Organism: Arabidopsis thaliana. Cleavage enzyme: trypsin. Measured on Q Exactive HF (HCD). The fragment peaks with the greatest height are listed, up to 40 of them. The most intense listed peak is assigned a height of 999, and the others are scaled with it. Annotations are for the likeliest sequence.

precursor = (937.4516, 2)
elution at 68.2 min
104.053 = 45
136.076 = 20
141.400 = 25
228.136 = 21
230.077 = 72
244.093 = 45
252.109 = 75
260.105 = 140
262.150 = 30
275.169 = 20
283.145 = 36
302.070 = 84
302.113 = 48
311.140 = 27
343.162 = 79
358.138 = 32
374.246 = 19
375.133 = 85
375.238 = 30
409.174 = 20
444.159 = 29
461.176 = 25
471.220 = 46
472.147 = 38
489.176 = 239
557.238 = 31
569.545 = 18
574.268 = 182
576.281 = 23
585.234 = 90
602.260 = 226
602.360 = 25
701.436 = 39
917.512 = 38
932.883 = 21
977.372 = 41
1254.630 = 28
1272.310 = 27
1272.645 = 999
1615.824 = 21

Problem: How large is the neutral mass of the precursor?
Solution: 1872.889 Da = 2 × (m/z − 1.00728).

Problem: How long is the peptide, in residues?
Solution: Peptide length = 16 residues.

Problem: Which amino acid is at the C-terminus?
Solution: Arginine, i.e. R.

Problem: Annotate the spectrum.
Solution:
1272.645 → y11
489.176 → b4
602.260 → b5
574.268 → a5
260.105 → b2
585.234 → b5-17
375.133 → b3
343.162 → int DNI
230.077 → int DN
471.220 → int QDNI
104.053 → imm(M)
244.093 → int QD
701.436 → y6
917.512 → y8
472.147 → b4-17
358.138 → int QDN
262.150 → y2
375.238 → y3
1254.630 → y11-18
602.360 → y5
228.136 → int NI

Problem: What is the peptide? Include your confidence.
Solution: MQDNIPEETDVQVISR
Match confidence: 99%